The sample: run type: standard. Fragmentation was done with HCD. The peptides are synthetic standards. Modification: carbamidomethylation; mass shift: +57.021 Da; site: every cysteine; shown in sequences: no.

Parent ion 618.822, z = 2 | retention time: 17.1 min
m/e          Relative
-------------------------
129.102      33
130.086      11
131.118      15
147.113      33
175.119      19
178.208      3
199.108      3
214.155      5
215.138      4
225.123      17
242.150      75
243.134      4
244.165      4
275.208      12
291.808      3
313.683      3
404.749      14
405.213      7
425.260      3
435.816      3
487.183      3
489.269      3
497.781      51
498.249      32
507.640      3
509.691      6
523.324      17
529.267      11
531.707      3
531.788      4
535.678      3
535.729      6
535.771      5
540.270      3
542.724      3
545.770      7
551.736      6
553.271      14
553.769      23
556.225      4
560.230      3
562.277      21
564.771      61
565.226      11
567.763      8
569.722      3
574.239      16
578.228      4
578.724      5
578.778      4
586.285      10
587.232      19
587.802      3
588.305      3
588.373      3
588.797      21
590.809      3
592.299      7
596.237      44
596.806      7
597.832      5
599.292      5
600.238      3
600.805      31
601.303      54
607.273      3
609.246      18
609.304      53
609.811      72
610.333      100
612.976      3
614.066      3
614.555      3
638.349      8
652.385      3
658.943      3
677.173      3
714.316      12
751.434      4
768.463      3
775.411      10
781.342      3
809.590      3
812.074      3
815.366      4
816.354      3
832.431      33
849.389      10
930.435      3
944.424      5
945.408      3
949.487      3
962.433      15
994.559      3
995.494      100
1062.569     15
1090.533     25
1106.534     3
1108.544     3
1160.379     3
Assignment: LQYGHDTFKK (confidence 0.99)
PTMs: none; Matched intensity: 44%; Backbone bonds with an ion: 9 of 9; Stretches of unproven order: none
Assignments: y1-H2O+ 129.102; y1-NH3+ 130.086; y1+ 147.113; a2+ 214.155; b2-NH3+ 225.123; b2+ 242.150; y2+ 275.208; b3+ 405.213; y8++ 498.249; y4+ 523.324; b9++ 545.770; y9-H2O++ 553.271; y9-NH3++ 553.769; y9++ 562.277; b5+ 599.292; precursor-H2O++ 609.811; y5+ 638.349; b6+ 714.316; y6+ 775.411; b7+ 815.366; y7+ 832.431; b8-H2O+ 944.424; b8-NH3+ 945.408; b8+ 962.433; y8+ 995.494; b9+ 1090.533; y9-NH3+ 1106.534